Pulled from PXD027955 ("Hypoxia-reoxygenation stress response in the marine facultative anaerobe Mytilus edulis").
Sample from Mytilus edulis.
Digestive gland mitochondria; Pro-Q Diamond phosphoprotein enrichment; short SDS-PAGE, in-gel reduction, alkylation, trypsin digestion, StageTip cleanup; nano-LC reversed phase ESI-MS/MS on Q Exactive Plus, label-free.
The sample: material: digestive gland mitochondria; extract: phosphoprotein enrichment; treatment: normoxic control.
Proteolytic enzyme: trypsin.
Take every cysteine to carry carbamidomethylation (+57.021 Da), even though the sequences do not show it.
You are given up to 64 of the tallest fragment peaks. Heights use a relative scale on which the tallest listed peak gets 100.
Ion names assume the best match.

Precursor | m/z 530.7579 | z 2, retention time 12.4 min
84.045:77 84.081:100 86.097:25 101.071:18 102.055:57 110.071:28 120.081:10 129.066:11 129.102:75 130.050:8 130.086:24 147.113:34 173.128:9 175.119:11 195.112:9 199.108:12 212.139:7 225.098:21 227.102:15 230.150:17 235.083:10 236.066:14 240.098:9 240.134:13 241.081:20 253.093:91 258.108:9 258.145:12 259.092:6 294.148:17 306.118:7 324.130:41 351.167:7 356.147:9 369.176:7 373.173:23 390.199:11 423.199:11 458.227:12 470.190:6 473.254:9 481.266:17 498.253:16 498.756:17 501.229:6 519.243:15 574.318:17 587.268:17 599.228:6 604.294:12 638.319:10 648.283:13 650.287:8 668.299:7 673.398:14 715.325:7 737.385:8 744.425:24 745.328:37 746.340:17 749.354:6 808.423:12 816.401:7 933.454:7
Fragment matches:
ion	m/z
y1 +K	147.113
y2 +M(ox)	294.148
y6	638.319
y7 +V	737.385
y8 +A	808.423
b2 +DH	253.093
b3 +A	324.130
b4 +V	423.199
b7 +TGS	668.299
y1-H2O	129.102
y1-NH3	130.086
y2-CH4SO	230.150
y6-CH4SO	574.318
y8-CH4SO	744.425
b2-H2O	235.083
b3-H2O	306.118
b7-H2O	650.287
b8-H2O	749.354
a2	225.098
parent-CH4SO^2+	498.756
internal VTG-H2O	240.134
internal VTG	258.145
immonium K-NH3	84.081
immonium H	110.071
Suggested sequence: DHAVTGSVM(ox)K
Probability: 99%
Close rivals: none close
Theoretical neutral mass: 1059.5019 Da
Explained intensity: 50%
Backbone bonds with an ion: 6 of 9
Source protein: MICU1 (MEDL_21600, A0A8S3RKA6)
Order not shown by the fragments: D1-H2, T5-S7